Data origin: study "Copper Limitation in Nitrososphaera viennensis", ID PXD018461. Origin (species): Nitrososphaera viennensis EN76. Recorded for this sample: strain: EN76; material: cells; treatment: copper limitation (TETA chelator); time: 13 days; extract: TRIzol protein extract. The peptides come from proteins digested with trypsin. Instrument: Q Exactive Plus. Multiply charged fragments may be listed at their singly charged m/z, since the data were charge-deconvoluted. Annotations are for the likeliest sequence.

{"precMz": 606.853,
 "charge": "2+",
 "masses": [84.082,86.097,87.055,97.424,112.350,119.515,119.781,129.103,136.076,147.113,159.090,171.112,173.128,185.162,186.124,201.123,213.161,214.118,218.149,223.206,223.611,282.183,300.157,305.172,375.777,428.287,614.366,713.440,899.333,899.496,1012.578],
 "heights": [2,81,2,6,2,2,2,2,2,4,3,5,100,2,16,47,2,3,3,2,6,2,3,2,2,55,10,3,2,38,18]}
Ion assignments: 147.113 (y1 +K), 218.149 (y2 +A), 428.287 (y4 +PL), 614.366 (y5 +W), 713.440 (y6 +V), 899.496 (y8 +GE), 1012.578 (y9 +I), 201.123 (b2 +SI), 129.103 (y1-H2O), 173.128 (a2), 171.112 (int IG), 282.183 (int PLA), 300.157 (int IGE), 84.082 (Imm-K-NH3), 86.097 (Imm-L/I), 159.090 (Imm-W)
First choice: SIIGEVWPLAK
Certainty: confident
Modified residues: none; Elemental formula: C58H93N13O15; Share of listed intensity explained: 88%; Cleavages seen: 7 of 10; From protein: DNA polymerase beta (polX, A0A060HHM4); Residues: 161-171; Protein's organism: Nitrososphaera viennensis